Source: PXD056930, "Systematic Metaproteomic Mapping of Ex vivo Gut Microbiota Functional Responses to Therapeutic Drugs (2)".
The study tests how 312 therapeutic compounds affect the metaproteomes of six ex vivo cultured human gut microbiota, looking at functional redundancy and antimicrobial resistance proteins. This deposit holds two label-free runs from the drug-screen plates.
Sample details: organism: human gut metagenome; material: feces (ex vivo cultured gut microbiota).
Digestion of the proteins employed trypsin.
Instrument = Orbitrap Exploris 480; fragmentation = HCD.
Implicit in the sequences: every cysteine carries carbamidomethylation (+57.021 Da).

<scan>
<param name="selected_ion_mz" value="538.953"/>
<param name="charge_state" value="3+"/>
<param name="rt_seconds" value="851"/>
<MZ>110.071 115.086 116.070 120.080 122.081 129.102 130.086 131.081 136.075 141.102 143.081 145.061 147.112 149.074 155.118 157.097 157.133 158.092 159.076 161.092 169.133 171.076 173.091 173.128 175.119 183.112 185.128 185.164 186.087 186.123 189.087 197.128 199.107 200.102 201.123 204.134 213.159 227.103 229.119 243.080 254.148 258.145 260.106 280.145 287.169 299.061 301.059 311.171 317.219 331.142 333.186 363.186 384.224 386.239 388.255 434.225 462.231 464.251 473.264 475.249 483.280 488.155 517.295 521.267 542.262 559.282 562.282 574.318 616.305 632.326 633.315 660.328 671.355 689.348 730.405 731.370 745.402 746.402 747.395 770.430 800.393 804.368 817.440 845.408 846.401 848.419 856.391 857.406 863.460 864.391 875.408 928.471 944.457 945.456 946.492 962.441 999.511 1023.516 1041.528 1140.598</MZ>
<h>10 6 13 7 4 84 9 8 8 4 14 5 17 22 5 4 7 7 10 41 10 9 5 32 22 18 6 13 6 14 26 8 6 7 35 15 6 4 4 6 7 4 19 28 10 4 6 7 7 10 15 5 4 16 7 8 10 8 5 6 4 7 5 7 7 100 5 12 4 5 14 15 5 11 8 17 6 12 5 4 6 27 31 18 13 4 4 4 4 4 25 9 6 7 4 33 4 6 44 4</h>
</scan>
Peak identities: y5 (559.282); y10 (1041.528); a2 (161.092); y5(2+) (280.145); b2 (189.087); y1 (175.119); y8 (845.408); y7 (731.370); internal-TGKV (386.239); y6 (660.328); y3 (333.186); b13-NH3(2+) (633.315); b6 (574.318); y4 (462.231); internal-TGK (287.169); b2-H2O (171.076); y1-NH3 (158.092); internal-PVN (311.171); y10(2+) (521.267); y10-H2O (1023.516); b5 (475.249); y11 (1140.598)
Proposed sequence: TSTGKVPVNATPESAR [0.99]
Molecular formula: C67H115N21O25 | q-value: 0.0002 | Observed mass: 1613.837 Da